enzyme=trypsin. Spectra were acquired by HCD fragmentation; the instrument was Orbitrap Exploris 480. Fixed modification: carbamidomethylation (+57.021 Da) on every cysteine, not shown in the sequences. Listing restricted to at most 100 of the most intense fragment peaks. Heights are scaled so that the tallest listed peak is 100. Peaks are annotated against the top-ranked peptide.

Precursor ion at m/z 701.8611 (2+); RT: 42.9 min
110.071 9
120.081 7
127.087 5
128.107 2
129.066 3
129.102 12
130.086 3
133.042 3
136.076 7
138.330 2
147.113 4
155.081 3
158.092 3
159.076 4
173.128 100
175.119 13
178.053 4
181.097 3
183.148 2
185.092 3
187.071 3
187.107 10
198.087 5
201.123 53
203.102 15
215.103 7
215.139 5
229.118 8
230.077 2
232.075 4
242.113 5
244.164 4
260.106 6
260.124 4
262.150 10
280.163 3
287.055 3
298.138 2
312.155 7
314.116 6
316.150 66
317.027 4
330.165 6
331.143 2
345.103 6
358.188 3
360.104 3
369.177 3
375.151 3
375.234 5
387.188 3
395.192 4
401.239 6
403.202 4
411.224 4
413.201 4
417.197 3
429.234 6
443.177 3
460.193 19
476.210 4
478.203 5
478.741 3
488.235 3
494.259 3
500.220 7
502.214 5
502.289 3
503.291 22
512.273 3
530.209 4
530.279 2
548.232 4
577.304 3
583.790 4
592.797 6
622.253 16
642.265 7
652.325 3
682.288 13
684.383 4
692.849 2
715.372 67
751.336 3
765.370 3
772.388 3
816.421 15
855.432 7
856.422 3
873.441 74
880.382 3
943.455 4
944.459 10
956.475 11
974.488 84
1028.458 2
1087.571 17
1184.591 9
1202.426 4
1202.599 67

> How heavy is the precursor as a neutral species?
1401.708 Da, i.e. (m/z − 1.00728) × 2.

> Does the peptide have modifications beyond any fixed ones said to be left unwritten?
None to report.

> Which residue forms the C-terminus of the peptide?
Arginine, i.e. R.

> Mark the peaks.
y1-NH3	158.092
int TG	159.076
a2	173.128
y1	175.119
int VD-CO	187.107
b2	201.123
int VD	215.103
int LT	215.139
int DL	229.118
int TGT-H2O	242.113
int TGT	260.124
y2	262.150
b3-H2O	298.138
int DLT-H2O	312.155
b3	316.150
int DLT	330.165
y6++	358.188
y3	375.234
int DLTG	387.188
a4	401.239
b4-H2O	411.224
b4	429.234
y9-H2O++	478.741
a5	502.289
y4	503.291
b5-H2O	512.273
b5	530.279
y11-H2O++	592.797
prec-H2O++	692.849
y6	715.372
y7	816.421
y8-H2O	855.432
y8-NH3	856.422
y8	873.441
y9-H2O	956.475
y9	974.488
y10	1087.571
y11-H2O	1184.591
y11	1202.599

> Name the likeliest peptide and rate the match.
TVDLTGTPDQISR - 0.99

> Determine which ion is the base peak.
The ion a2 accounts for m/z 173.128: the first 2 residues (TV), charge 1+, minus CO.